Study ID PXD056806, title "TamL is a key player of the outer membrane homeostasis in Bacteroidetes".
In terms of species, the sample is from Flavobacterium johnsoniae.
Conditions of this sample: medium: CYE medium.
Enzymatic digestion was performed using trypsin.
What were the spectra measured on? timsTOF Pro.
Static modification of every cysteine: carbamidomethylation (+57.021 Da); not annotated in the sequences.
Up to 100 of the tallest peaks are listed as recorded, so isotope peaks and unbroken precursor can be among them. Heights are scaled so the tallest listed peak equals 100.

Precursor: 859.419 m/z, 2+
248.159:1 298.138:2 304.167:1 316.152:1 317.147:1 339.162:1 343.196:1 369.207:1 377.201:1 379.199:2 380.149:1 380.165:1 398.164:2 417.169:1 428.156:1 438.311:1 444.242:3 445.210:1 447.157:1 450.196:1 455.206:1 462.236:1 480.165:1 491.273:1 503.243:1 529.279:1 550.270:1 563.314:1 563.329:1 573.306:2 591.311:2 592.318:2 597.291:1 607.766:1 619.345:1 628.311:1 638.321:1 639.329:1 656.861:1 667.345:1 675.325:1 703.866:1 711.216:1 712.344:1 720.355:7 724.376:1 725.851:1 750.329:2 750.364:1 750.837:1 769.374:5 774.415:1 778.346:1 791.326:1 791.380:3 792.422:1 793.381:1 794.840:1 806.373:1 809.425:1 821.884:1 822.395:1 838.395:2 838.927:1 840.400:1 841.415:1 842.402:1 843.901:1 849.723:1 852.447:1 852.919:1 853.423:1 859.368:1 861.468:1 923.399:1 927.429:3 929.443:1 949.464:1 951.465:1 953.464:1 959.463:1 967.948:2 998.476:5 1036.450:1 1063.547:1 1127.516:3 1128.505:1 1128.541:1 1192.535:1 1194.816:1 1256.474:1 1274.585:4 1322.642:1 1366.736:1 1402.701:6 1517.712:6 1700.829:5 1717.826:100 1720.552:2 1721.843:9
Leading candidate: TVDKFEASAGWFMTK [0.99]
PTMs: none
Elemental formula: C79H116N18O23S
Cleavages seen: 11 of 14
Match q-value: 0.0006
Protein's organism: Flavobacterium johnsoniae
Termini: one end was not made by the enzyme
Order not shown by the fragments: T1-V2, W11-F12, T14-K15
Assigned peaks: parent+ 1717.826, b6+ 720.355, y13+ 1517.712, y12+ 1402.701, y6+ 769.374, y9+ 998.476, y11+ 1274.585, b4+ 444.242, y10+ 1127.516, b7+ 791.380, y8+ 927.429, y3+ 379.199, b3-H2O+ 298.138, b5+ 591.311, b5-H2O+ 573.306, b9+ 949.464, y5+ 712.344, b3+ 316.152, int(VDK) 343.196, y7+ 840.400, y13-H2O++ 750.364, y2+ 248.159, a5+ 563.314, int(FMT) 380.165